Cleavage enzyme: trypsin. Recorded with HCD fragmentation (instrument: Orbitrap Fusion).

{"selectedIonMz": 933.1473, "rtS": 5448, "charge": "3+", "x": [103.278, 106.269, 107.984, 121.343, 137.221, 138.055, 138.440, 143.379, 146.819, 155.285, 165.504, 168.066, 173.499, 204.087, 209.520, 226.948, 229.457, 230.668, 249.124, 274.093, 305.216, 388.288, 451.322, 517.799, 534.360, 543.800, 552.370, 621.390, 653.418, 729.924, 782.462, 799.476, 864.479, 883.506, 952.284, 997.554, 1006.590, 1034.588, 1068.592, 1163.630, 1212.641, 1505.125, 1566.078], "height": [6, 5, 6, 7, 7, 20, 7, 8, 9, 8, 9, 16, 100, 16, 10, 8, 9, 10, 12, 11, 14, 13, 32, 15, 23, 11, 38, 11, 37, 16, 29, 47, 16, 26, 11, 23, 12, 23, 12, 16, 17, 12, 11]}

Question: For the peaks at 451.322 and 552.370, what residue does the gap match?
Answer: It works out to 101.048, which fits threonine (T) (residue mass 101.048).

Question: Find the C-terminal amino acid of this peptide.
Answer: K (lysine).

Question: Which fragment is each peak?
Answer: 451.322 is y1 | 552.370 is y2 | 653.418 is y3 | 782.462 is y4 | 883.506 is y5 | 997.554 is y6 | 1068.592 is y7 | 1212.641 is y9 | 534.360 is b2 | 621.390 is b3 | 864.479 is b5 | 1034.588 is b7 | 517.799 is b7++ | 1163.630 is b8 | 1006.590 is a7 | 249.124 is internal FT | 305.216 is intact tag

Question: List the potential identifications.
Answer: {"TK(tmtpro)SENGLEFTSSGSANTETTK(tmtpro)": "99%"}

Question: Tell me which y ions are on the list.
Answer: y1, y2, y3, y4, y5, y6, y7 and y9.

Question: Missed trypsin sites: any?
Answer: Missed cleavages: 1; C-terminal to K2.

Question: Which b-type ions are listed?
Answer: b2, b3, b5, b7 and b8.

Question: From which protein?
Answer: Non-selective voltage-gated ion channel VDAC1 (Vdac1, Q60932), residues 46 to 66.